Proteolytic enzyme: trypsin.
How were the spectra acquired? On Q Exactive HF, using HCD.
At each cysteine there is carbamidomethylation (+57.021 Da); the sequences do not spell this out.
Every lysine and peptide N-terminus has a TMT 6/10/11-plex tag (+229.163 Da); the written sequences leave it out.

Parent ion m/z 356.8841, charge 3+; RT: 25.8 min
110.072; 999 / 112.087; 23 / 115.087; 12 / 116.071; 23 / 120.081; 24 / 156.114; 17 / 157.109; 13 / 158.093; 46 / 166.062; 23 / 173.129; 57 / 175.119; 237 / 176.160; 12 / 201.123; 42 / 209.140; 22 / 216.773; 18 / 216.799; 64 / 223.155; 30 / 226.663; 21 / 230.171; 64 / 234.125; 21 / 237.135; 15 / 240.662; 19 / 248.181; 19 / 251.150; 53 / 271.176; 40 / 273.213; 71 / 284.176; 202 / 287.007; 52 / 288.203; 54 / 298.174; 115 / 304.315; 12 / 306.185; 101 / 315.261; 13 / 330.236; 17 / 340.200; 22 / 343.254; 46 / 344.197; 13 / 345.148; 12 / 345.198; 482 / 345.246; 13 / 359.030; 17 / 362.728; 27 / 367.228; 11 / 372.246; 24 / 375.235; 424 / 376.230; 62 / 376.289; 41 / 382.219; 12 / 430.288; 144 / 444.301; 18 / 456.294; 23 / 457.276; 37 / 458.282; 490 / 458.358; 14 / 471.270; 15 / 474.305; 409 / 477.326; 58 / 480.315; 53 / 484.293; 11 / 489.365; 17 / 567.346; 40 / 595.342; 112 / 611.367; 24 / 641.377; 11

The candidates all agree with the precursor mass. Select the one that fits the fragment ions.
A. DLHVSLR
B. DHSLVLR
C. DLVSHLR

Chosen: A (DLHVSLR).

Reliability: secure, 99%
Ions assigned:
110.072	imm H
112.087	imm R-17
157.109	y1-18
158.093	y1-17
173.129	internal SL-28
175.119	y1
201.123	internal SL
209.140	internal HV-28
223.155	internal LH-28
230.171	tag ion
237.135	internal HV
251.150	internal LH
271.176	y2-17
288.203	y2
298.174	b3^2
306.185	y5^2
345.198	b1
362.728	y6^2
375.235	y3
382.219	b5-18^2
430.288	a2
456.294	y4-18
457.276	y4-17
458.282	b2
474.305	y4
567.346	a3
595.342	b3
611.367	y5